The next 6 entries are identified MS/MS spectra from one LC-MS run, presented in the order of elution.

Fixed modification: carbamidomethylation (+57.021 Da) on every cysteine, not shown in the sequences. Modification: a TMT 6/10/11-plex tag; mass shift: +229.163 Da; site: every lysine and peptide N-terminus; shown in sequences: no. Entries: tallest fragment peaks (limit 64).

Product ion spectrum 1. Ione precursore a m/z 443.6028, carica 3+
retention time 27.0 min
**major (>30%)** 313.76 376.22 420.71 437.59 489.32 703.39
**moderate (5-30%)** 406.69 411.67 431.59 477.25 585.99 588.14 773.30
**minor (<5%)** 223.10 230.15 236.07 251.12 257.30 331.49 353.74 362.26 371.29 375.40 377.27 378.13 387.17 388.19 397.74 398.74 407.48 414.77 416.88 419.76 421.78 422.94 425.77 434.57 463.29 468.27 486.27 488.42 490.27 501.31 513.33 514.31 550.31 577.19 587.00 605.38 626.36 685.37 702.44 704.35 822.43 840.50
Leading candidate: SAISDHLK
Confidence in the match: 99%
Not ruled out: none
Matched intensity: 83% | Measured neutral mass: 1327.787 Da
Annotation:
mz,ion
437.59,p-H2O+++
420.71,b6++
376.22,y1
489.32,y2
703.39,b5
313.76,y3++
406.69,y5-NH3++
477.25,b7++
411.67,b6-H2O++
501.31,b3
371.29,y4++
414.77,y5++
490.27,y2 13C
388.19,b2
840.50,b6
704.35,b5 13C
468.27,b7-H2O++
377.27,y1 13C

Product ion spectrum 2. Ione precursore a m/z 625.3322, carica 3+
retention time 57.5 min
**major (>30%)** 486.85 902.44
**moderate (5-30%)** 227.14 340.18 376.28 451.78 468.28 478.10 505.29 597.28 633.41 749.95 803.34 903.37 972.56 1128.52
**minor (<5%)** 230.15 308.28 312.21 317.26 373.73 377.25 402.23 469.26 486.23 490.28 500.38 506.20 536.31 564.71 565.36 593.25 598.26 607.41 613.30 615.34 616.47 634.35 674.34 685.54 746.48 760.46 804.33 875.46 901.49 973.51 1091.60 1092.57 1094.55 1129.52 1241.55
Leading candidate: EGEEEVPEIQEK
Confidence in the match: 99%
Not ruled out: none
Matched intensity: 81% | Measured neutral mass: 1872.975 Da
Annotation:
mz,ion
486.85,y6++
902.44,b6
376.28,y1
633.41,y3
505.29,y2
903.37,b6 13C
972.56,y6
478.10,y6-H2O++ or y6-NH3++
803.34,b5
1128.52,b8
451.78,b6++
373.73,y4++
564.71,b8++
685.54,b10++
1241.55,b9
746.48,y4
402.23,b5++
317.26,y3++
536.31,y7++
1129.52,b8 13C
973.51,y6 13C
615.34,y3-H2O
634.35,y3 13C
506.20,y2 13C
875.46,y5
377.25,y1 13C
804.33,b5 13C
674.34,b4

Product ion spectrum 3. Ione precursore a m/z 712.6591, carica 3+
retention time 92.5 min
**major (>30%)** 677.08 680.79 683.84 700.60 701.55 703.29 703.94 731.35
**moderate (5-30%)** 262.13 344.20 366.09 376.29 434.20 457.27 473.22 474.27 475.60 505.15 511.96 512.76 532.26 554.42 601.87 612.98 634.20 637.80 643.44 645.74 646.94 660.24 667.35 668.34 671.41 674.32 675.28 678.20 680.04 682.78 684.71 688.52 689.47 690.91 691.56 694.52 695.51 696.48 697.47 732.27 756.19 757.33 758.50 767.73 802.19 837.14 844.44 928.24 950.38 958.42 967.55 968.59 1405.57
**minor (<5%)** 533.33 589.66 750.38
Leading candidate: ADEEEM[+15.9949]LDNLPEAGDSR
Confidence in the match: 99%
Not ruled out: none
Matched intensity: 39% | Measured neutral mass: 2134.955 Da
Annotation:
mz,ion
731.35,y7
703.29,b10++
694.52,b10-H2O++
646.94,b9++
732.27,y7 13C
505.15,y5
667.35,y12++
1405.57,b10
366.09,y7++
950.38,b6
674.32,b4
634.20,y6
958.42,y9
434.20,y4
844.44,y8
637.80,b9-H2O++
262.13,y2
589.66,b8++

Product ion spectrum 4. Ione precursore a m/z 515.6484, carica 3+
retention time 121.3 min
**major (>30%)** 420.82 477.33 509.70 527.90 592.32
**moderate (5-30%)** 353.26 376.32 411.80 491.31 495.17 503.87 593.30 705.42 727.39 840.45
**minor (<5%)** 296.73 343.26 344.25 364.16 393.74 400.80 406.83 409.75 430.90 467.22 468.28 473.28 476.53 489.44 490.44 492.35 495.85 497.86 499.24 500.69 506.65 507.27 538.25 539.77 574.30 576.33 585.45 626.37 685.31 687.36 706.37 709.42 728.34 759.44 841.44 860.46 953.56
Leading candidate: LPGETLITDK
Confidence in the match: 99%
Not ruled out: none
Matched intensity: 88% | Measured neutral mass: 1543.923 Da
Annotation:
mz,ion
477.33,b7++
592.32,y3
527.90,b8++
420.82,b6++
509.70,p-H2O+++
491.31,y2
840.45,b6
411.80,b6-H2O++
376.32,y1
705.42,y4
353.26,y4++
727.39,b5
593.30,y3 13C
841.44,b6 13C
585.45,b9++
574.30,y3-H2O
576.33,b9-H2O++
343.26,b1
709.42,b5-H2O
296.73,y3++
492.35,y2 13C
473.28,y2-H2O
409.75,y5++
953.56,b7
687.36,y4-H2O
626.37,b4
706.37,y4 13C
728.34,b5 13C

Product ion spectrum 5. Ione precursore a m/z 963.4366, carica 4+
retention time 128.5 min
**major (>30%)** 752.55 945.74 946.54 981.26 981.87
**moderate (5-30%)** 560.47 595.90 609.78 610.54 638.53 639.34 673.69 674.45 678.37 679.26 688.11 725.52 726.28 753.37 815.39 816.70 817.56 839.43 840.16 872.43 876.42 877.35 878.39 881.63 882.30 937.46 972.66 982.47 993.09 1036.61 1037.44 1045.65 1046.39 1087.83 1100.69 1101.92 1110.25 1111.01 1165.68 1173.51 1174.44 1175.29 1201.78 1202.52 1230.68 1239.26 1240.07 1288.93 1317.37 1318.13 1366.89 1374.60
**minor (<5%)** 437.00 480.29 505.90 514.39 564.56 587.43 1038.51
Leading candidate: DWFHGSCVGVEEEEAPDIDIYHCPNCEK
Confidence in the match: 99%
Not ruled out: none
Matched intensity: 56% | Measured neutral mass: 3849.717 Da
Annotation:
mz,ion
945.74,b14++ or y13++
981.87,b15++
752.55,b11++
1317.37,y20++
638.53,b9++
688.11,b10++
1239.26,y18++
881.63,b13++
876.42,y5
1045.65,y15++
1036.61,y6
1110.25,y16++
877.35,y5 13C
1174.44,y17++
560.47,b7++
678.37,b3
1288.93,y19++
1201.78,b19++
1037.44,y6 13C
725.52,y9++
815.39,b4
609.78,b8++
1165.68,y17-H2O++
1366.89,y21++
872.43,b5
1173.51,y7
839.43,y11++
679.26,b3 13C
1374.60,b10
587.43,y7++
437.00,b5++
480.29,b6++

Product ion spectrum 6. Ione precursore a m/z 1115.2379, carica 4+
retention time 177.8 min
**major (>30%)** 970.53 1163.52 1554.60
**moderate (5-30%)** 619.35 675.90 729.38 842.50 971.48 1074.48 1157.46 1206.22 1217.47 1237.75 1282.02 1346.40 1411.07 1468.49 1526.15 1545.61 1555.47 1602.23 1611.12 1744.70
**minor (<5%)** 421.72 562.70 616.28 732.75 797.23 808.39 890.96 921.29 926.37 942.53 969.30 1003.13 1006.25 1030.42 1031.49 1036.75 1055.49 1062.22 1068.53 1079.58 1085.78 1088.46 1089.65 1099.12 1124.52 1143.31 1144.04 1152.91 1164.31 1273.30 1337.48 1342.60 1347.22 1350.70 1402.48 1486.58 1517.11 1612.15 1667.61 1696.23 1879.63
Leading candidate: EQELLQPGILGDDEEEEEEEEEVEEDLETDGHCAER
Confidence in the match: 90%
Not ruled out: none
Matched intensity: 83% | Measured neutral mass: 4456.922 Da
Annotation:
mz,ion
1163.52,y30+++
1554.60,y26++
970.53,b6
1611.12,y27++
1744.70,y30++
1526.15,y25++
842.50,b5
1157.46,y30-H2O+++
729.38,y6 or b4
619.35,b9++
1074.48,y9
1206.22,y31+++
971.48,b6 13C
675.90,b10++
1468.49,y24++
1545.61,y26-H2O++
1282.02,y21++
1411.07,y23++
1237.75,b9
1602.23,y27-H2O++
1217.47,y20++
1088.46,y18++
1152.91,y19++
616.28,b3
1350.70,b10
1124.52,b8
1079.58,y18-H2O++
1696.23,y29++
1517.11,y25-H2O++
1667.61,y28++
1144.04,y19-H2O++
942.53,a6

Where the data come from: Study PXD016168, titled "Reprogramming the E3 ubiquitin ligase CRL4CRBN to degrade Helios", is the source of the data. Species of origin: Homo sapiens. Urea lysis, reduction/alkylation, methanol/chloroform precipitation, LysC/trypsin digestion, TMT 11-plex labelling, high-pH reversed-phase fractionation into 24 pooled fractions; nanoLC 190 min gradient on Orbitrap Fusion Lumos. Sample details: run type: fraction series; strain: Jurkat; material: cells; health: T-cell acute lymphoblastic leukemia cell line; time: 4 hours; tmt channels: vehicle (DMSO) x3, ALV1 1 µM, ALV2 1 µM; fraction: 1. Digestion protease: trypsin. Note that the data were acquired on Orbitrap Fusion Lumos with CID fragmentation. Fragments were measured at unit resolution, so match them within 0.5 m/z.